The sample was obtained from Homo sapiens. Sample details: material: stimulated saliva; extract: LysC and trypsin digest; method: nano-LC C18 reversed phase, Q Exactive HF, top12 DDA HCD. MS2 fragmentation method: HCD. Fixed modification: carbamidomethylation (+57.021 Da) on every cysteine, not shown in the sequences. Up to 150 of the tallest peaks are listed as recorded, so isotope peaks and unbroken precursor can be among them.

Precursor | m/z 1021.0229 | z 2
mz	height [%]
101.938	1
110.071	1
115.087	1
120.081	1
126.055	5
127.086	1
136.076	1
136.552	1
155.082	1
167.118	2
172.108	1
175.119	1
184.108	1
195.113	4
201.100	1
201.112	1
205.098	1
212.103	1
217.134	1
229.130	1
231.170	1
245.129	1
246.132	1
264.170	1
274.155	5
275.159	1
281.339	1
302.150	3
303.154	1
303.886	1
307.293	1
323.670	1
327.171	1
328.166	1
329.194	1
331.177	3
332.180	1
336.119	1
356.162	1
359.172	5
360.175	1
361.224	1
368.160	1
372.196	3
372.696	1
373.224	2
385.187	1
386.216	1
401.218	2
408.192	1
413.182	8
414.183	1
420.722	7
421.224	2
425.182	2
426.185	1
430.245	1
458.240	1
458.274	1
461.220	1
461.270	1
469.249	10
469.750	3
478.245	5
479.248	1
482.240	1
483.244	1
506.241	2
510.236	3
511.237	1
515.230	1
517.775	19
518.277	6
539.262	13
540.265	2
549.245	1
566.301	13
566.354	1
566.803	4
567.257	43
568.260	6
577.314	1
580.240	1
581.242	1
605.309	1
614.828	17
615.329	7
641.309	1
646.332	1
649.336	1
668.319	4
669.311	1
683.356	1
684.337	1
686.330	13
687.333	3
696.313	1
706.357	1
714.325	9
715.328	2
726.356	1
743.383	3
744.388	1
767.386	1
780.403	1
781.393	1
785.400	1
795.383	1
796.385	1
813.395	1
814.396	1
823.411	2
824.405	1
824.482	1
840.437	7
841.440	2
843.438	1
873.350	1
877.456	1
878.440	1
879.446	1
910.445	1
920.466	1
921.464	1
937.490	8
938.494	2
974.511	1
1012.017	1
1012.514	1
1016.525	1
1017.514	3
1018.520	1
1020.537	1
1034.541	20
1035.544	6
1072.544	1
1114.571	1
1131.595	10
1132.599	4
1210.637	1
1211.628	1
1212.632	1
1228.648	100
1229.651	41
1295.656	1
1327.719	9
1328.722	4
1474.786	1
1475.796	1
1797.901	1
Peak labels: 175.119 y1, 329.194 y3, 386.216 y4, 646.332 y6, 743.383 y7, 840.437 y8, 937.490 y9, 1034.541 y10, 517.775 y10++, 1131.595 y11, 566.301 y11++, 1228.648 y12, 614.828 y12++, 1327.719 y13, 1474.786 y14, 843.438 y17++, 356.162 b3, 413.182 b4, 510.236 b5, 567.257 b6, 714.325 b7, 813.395 b8, 910.445 b9, 726.356 y7-NH3, 823.411 y8-NH3, 920.466 y9-NH3, 1017.514 y10-NH3, 1114.571 y11-NH3, 1211.628 y12-NH3, 549.245 b6-H2O, 696.313 b7-H2O, 795.383 b8-H2O, 328.166 a3, 385.187 a4, 482.240 a5, 539.262 a6, 686.330 a7, 785.400 a8, 1012.017 p-H2O++, 127.086 internal GP-CO, 155.082 internal GP, 167.118 internal PP-CO, 195.113 internal PP, 205.098 internal FG, 212.103 internal GPG, 217.134 internal PF-CO, 245.129 internal PF, 302.150 internal PFG, 359.172 internal FGPG, 401.218 internal PGFV, 649.336 internal PPPPPY, 120.081 Imm-F, 136.076 Imm-Y, 246.132 internal PF isotope, 303.154 internal PFG isotope, 360.175 internal FGPG isotope, 414.183 b4 isotope, 483.244 a5 isotope, 511.237 b5 isotope, 518.277 y10++ isotope, 540.265 a6 isotope, 566.803 y11++ isotope, 568.260 b6 isotope, 615.329 y12++ isotope, 687.333 a7 isotope, 715.328 b7 isotope, 744.388 y7 isotope, 796.385 b8-H2O isotope, 814.396 b8 isotope, 841.440 y8 isotope, 921.464 y9-NH3 isotope, 938.494 y9 isotope, 1012.514 p-H2O++ isotope, 1018.520 y10-NH3 isotope, 1035.544 y10 isotope, 1132.599 y11 isotope, 1212.632 y12-NH3 isotope, 1229.651 y12 isotope, 1328.722 y13 isotope, 1475.796 y14 isotope
Candidates:
1) [Gln->pyro-Glu]-QPFGPGFVPPPPPPPYGPGR (99%)
Formula: C101H137N23O23; Calculated monoisotopic mass: 2040.0258 Da; Explained intensity: 84%; Bond coverage: 15 of 19; From protein: Submaxillary gland androgen-regulated protein 3B (SMR3B, P02814); Position in protein: 39-58; Precursor neutral mass: 2040.031 Da